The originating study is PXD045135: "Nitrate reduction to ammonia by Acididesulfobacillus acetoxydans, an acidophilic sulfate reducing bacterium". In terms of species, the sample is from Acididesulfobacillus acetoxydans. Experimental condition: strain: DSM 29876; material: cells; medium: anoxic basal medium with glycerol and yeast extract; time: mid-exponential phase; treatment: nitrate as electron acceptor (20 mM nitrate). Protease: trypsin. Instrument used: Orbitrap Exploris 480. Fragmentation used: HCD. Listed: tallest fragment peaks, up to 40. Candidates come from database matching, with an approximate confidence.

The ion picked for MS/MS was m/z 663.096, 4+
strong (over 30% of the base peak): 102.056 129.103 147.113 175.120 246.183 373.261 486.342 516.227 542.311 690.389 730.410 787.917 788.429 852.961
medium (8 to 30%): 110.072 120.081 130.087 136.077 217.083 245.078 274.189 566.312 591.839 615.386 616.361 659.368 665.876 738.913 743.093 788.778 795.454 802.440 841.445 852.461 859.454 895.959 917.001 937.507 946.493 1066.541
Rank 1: YFVRPKPESLLEDESEDELVVR
Estimated confidence: high, 99%
Modified residues: none
Backbone bonds with an ion: 11 of 21
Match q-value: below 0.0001
Source protein: Glutamate synthase large subunit domain 1 stand-alone protein (DEACI_1340, A0A8S0XVY5)
Position in protein: 110-131
Organism: Acididesulfobacillus acetoxydans
Observed mass: 2648.355 Da
Fragment assignments: y1 +R 175.120 | y2 +V 274.189 | y3 +V 373.261 | y4 +L 486.342 | y5 +E 615.386 | y6 +D 730.410 | y7 +E 859.454 | y8 +S 946.493 | b4 566.312 | b11^2 665.876 | b13^2 +ED 787.917 | b15^2 +ES 895.959 | y7-H2O 841.445 | immonium E 102.056 | immonium F 120.081 | immonium Y 136.077